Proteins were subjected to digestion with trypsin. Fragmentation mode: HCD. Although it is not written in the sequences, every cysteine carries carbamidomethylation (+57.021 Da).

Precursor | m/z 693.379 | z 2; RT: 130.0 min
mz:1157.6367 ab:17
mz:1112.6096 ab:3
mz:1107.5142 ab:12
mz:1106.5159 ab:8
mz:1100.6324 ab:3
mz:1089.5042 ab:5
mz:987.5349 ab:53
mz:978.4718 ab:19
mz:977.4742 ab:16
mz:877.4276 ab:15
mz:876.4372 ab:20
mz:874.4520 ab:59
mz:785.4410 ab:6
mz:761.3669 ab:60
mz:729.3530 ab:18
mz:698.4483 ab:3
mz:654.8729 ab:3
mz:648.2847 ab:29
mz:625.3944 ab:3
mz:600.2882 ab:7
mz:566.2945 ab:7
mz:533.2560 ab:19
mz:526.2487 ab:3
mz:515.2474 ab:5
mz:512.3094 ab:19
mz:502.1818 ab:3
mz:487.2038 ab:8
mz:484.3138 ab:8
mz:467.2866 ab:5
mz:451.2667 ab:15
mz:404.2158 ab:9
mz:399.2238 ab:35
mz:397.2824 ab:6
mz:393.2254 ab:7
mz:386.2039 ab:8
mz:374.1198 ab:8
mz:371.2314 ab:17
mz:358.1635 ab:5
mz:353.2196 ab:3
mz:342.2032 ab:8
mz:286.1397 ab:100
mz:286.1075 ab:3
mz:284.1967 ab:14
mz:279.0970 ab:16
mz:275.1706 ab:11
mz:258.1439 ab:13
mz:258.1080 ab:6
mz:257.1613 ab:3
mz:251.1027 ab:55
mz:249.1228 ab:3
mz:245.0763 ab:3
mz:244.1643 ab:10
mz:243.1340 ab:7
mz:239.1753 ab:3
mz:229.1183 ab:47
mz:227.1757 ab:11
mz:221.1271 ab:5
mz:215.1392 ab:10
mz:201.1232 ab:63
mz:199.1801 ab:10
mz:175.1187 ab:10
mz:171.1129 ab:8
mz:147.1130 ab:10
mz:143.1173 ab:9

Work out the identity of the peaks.
147.11  y1
275.17  y2
404.22  y3
533.26  y4
648.28  y5
761.37  y6
874.45  y7
987.53  y8
1157.64  y10
229.12  b2
286.14  b3
399.22  b4
512.31  b5
625.39  b6
257.16  y2-H2O
386.20  y3-H2O
515.25  y4-H2O
201.12  a2
258.14  a3
371.23  a4
484.31  a5
143.12  int LG-CO
171.11  int LG
199.18  int LL-CO
227.18  int LL
245.08  int DE
258.11  int EQ
284.20  int LGL
342.20  int IID
358.16  int IDE
374.12  int DEE
397.28  int LGLL
487.20  int IDEE
502.18  int DEEQ

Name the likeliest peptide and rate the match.
1. DLGLLIIDEEQK, probability 0.99
Looks chimeric with: DYETFYDYLR (2+, m/z 692.81): y1 175.12, b2 279.10, y3 451.27, y4 566.29, y5 729.35, y7 977.47, y8 1106.52